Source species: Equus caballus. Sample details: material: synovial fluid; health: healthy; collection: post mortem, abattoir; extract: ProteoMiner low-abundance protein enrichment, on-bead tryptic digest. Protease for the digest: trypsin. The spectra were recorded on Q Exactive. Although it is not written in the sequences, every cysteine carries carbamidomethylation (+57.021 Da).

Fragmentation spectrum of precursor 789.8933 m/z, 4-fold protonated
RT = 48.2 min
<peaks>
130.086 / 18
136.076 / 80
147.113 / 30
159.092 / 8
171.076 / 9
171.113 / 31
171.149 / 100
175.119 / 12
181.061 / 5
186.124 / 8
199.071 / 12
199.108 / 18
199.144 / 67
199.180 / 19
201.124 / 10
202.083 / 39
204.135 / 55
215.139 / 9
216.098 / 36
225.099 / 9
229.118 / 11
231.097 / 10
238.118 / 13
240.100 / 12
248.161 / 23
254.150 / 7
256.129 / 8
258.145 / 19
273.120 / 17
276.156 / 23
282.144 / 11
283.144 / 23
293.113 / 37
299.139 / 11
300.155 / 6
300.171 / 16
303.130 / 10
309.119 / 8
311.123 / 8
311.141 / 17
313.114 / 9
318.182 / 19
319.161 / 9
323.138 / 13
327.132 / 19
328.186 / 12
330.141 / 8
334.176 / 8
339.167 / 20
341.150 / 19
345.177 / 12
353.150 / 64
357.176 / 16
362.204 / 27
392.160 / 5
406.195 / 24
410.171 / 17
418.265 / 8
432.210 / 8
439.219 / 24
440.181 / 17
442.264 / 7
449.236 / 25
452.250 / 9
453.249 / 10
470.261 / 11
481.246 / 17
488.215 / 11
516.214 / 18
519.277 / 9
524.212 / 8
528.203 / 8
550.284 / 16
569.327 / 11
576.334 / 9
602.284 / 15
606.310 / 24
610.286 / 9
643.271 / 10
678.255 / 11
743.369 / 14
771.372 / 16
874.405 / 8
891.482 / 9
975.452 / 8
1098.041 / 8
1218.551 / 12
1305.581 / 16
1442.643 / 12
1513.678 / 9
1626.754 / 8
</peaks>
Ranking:
1. VVESQNSAFPTGTIVLAHSGWTMHSISDGK [99%]
Mods: none; Molecular formula: C138H214N38O45S; Calculated mass: 3155.5346 Da; Error: +3.0 ppm; Cleavages seen: 17 of 29; Source protein: Prostaglandin reductase 1 (PTGR1, A0A9L0S2F1); Position in protein: 71-100; Protein's organism: Equus caballus; Measured neutral mass: 3155.544 Da; Stretches of unproven order: S4-F9, P10-V15, G20-W21
Fragment matches:
  147.113 y1
  204.135 y2
  319.161 y3
  406.195 y4
  519.277 y5
  606.310 y6
  743.369 y7
  874.405 y8
  975.452 y9
  1218.551 y11
  1305.581 y12
  1442.643 y13
  1513.678 y14
  1626.754 y15
  1098.041 y21 2+
  199.144 b2
  328.186 b3
  130.086 y1-NH3
  186.124 y2-H2O
  171.149 a2
  238.118 int PTG-H2O
  256.129 int PTG
  273.120 int NSA
  330.141 int SQN
  357.176 int PTGT
  470.261 int PTGTI
  569.327 int PTGTIV
  159.092 W immonium